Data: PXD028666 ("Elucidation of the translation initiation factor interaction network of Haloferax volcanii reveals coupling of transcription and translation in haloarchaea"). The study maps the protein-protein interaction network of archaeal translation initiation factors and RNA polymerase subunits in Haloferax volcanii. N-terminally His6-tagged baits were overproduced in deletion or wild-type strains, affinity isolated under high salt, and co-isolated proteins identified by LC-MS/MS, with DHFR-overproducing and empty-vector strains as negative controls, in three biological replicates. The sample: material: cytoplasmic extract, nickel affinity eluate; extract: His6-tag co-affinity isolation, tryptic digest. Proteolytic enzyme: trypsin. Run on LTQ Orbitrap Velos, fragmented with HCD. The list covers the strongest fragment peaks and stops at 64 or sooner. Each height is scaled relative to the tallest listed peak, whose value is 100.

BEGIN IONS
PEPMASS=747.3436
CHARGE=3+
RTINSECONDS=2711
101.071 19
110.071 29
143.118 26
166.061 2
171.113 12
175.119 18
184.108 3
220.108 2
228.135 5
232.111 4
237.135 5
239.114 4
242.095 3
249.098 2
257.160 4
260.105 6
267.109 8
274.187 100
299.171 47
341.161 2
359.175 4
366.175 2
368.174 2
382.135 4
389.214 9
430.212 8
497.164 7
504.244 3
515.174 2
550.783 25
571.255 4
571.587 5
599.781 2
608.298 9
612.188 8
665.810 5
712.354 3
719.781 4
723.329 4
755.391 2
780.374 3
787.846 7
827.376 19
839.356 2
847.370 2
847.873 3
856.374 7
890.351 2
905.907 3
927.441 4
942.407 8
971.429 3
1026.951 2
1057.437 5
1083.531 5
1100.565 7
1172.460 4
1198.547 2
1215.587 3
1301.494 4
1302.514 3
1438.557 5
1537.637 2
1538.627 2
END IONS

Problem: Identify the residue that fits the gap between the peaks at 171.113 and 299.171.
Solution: Measured gap 128.058 versus residue mass 128.059: a match to glutamine (Q).

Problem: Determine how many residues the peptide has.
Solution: 19 residues.

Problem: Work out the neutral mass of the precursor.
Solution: 2239.009 Da, obtained as 3 × (m/z − 1.00728).

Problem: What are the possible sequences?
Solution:
* AVQMVHEDDN(+0.98)GVFHRDDVR, probability 99%

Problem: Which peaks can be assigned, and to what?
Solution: y2+ (274.19) | b3+ (299.17) | immonium H (110.07) | a2+ (143.12) | y9++ (550.78) | immonium Q (101.07) | y1+ (175.12) | b2+ (171.11) | y10++ (608.30) | y3+ (389.21) | b4+ (430.21) | internal HE (267.11) | y14++ (856.37) | y9+ (1100.57) | y13++ (787.85) | internal HEDD (497.16) | internal QM (260.11) | y11++ (665.81) | y9-NH3+ (1083.53) | internal VH (237.14) | internal VQ (228.14) | internal VQM (359.18) | y12++ (723.33) | y2-NH3+ (257.16) | internal QM-CO (232.11) | y7-NH3+ (927.44) | internal HED (382.14) | internal HE-CO (239.11) | y15++ (905.91) | y6-NH3+ (780.37) | y4+ (504.24) | y14-H2O++ iso1 (847.87) | y10+ (1215.59) | y16++ (971.43) | internal HE-H2O (249.10) | internal MVH (368.17) | y10-NH3++ (599.78) | internal VHE (366.18) | y14-H2O++ (847.37) | y17-NH3++ (1026.95)

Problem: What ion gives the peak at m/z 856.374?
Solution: At m/z 856.374 the ion is y14++, which denotes the last 14 residues (HEDDNGVFHRDDVR), charge 2+.

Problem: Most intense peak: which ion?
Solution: m/z: 274.187 | Ion: y2+ | Description: the last 2 residues (VR), charge 1+

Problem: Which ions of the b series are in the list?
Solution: b2, b3 and b4.

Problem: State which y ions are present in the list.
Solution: y1, y2, y3, y4, y9, y10, y11, y12, y13, y14, y15 and y16.